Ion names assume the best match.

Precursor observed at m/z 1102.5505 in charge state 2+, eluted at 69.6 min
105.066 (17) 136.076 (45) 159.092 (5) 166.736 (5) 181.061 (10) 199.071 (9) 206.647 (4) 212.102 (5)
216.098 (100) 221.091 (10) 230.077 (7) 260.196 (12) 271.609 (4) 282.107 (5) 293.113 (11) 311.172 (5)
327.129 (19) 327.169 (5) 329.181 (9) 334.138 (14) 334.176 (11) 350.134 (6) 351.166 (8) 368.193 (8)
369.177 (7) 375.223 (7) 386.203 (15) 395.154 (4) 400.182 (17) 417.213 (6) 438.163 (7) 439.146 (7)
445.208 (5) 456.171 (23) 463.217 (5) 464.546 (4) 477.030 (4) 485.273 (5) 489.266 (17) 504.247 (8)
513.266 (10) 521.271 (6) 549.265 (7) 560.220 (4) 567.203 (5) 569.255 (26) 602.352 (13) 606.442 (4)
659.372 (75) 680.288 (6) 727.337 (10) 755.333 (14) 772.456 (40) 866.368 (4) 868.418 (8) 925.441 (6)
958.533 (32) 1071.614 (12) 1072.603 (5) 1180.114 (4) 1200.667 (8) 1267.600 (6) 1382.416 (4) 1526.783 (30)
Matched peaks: 216.098 b2, 659.372 y6, 136.076 Imm-Y, 772.456 y7, 958.533 y8, 1526.783 y13, 569.255 internal PNDEL, 456.171 internal EPND, 327.129 internal PND, 400.182 internal GLND, 489.266 y4, 386.203 b4, 755.333 internal PNDELW, 602.352 y5, 1071.614 y9, 260.196 y2, 334.176 internal LGY, 293.113 internal YE, 221.091 internal GY, 199.071 b2-NH3, 329.181 b3, 368.193 b4-H2O, 1200.667 y10, 375.223 y3, 230.077 internal ND, 369.177 b4-NH3, 549.265 b5, 350.134 internal GYE, 521.271 a5, 212.102 internal PN, 463.217 internal LGYE, 159.092 Imm-W, 311.172 b3-H2O
Leading candidate: SQLGYEPNDELWIGLNDIK - 99%
PTMs: none; Elemental formula: C99H150N24O33; Monoisotopic mass: 2203.0797 Da; Species: Homo sapiens; Measured neutral mass: 2203.086 Da

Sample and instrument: Sampled organism(s): Homo sapiens. Conditions of this sample: clinical group: histologically normal; time: adult; material: lung; extract: basic reversed-phase peptide fractionation; method: basic reversed-phase fractionation, LTQ Orbitrap Velos; fraction: 12. The data were collected using HCD fragmentation.